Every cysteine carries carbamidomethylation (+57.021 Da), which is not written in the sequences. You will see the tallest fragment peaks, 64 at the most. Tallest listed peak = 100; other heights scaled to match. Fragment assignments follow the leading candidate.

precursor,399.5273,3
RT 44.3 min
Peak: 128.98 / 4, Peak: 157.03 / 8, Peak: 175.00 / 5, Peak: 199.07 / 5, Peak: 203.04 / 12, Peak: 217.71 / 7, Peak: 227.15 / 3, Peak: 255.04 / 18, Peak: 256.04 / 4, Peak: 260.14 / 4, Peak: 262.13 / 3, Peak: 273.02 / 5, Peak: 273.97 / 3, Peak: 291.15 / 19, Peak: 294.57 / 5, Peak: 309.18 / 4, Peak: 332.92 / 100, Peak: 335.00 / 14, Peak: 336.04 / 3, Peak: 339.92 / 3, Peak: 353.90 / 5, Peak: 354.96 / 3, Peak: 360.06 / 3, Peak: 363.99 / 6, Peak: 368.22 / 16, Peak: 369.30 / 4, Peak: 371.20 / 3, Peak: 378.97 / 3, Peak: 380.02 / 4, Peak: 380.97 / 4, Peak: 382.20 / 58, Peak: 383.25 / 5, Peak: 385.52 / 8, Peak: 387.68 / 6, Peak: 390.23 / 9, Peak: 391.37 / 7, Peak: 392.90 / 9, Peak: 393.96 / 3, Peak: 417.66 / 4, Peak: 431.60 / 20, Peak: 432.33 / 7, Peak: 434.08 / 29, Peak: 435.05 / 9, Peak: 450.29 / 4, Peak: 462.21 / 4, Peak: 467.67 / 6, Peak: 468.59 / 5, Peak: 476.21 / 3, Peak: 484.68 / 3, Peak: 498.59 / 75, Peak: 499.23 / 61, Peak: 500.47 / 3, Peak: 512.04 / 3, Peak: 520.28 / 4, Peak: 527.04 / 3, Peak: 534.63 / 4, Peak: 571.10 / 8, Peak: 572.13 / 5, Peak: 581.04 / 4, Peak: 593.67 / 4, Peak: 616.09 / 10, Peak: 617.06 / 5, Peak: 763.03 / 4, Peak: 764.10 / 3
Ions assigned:
- 175.00: y(1)
- 291.15: y(4)++
- 335.00: y(2)
- 382.20: b(6)++ or b(3)
- 431.60: b(7)++
- 434.08: y(3)
- 435.05: y(3) isotope
- 581.04: y(4)
- 616.09: b(5)
Interpretation: FHPSFFVCR
Certainty: 50%
Competing matches: other 50%

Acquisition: Protease: trypsin. Fragmentation: CID. Fragments were measured at unit resolution, so match them within 0.5 m/z.